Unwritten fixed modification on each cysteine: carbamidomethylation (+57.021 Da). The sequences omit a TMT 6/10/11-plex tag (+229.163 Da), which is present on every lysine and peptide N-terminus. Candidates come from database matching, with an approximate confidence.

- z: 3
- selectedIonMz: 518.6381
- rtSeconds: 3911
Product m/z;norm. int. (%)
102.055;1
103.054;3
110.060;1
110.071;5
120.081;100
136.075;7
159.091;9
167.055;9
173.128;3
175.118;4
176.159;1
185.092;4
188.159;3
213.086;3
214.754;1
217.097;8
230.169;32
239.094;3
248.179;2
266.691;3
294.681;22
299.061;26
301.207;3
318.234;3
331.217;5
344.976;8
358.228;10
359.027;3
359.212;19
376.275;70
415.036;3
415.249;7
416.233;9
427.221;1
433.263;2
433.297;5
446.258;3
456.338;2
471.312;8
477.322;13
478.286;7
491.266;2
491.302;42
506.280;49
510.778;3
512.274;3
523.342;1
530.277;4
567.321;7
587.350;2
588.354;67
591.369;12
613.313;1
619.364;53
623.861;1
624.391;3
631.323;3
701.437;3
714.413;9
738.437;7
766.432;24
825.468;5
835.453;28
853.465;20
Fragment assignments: 376.275 y1, 491.302 y2, 588.354 y3, 294.681 y3^2, 701.437 y4, 359.212 b1, 506.280 b2, 619.364 b3, 766.432 b4, 853.465 b5, 835.453 b5-H2O, 331.217 a1, 478.286 a2, 591.369 a3, 738.437 a4, 825.468 a5, 185.092 internal-PD-CO, 213.086 internal-PD, 102.055 imm. E, 120.081 imm. F, 230.169 tag ion
Best match: EFLFSLPDK (99%)
PTMs: only the fixed ones; Formula: C69[13C]8H118N12[15N]2O19; Precursor mass error: +1.2 ppm; Intensity explained: 73%; Backbone bonds with an ion: 8 of 8; Protein: ATPase family AAA domain-containing protein 2 (ATAD2, Q6PL18); Position in protein: 593-601; Order taken from the database: none

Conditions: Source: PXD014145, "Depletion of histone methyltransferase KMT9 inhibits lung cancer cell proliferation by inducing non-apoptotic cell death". The sample analysed here came from Homo sapiens. Cells lysed in RapiGest/HEPES, reduced (DTT), alkylated (iodoacetamide), two-step trypsin digestion, iST desalting, TMT-10plex labelling, high-pH reversed-phase fractionation; nanoLC C18 on Q Exactive Plus, DDA top-10. Sample conditions: strain: A549; material: cells; time: 3 days after transfection; medium: DMEM with 10% fetal calf serum; mixed conditions: siControl and siKMT9alpha knock-down, 4 replicates each. The enzyme used for digestion was trypsin. Precursor fragmentation: HCD.